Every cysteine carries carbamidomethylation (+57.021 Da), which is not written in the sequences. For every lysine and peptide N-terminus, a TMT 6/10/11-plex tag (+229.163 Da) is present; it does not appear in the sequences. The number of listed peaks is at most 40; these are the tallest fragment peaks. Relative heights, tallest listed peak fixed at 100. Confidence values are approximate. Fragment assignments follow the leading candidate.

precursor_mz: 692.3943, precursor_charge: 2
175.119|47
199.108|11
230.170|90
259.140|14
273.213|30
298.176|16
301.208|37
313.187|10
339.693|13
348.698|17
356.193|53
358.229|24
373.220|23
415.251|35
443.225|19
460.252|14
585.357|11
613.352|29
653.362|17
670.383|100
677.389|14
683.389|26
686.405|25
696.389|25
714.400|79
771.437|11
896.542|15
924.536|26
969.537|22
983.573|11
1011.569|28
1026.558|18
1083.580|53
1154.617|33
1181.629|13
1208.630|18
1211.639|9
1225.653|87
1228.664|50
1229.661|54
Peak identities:
670.383,y_6
230.170,cleaved tag
714.400,b_6
356.193,y_3-17
1083.580,y_11
175.119,y_1
301.208,b_1
415.251,b_3
273.213,a_1
613.352,b_5
1011.569,b_9
683.389,precursor-18^2
924.536,b_8
686.405,a_6
696.389,b_6-18
358.229,b_2
373.220,y_3
969.537,y_9
443.225,y_4-17
1026.558,y_10
653.362,y_6-17
298.176,int. PLS
896.542,a_8
259.140,y_2-17
460.252,y_4
585.357,a_5
771.437,y_7
983.573,a_9
199.108,int. PT
Sequence: AGGPTTPLSPTR (0.99)
Mods: only the fixed ones
Theoretical neutral mass: 1382.7721 Da
Error: +1.4 ppm
Intensity explained: 74%
Bonds covered: 8 of 11
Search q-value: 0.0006
Protein: Lamin-B1 (LMNB1, P20700)
Position in protein: 15-26
Protein's organism: Homo sapiens
Observed mass: 1382.774 Da

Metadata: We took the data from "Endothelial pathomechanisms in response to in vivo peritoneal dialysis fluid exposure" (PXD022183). Sample source (organism): Homo sapiens. Proteins were proteolysed with trypsin. Setup: Q Exactive, HCD.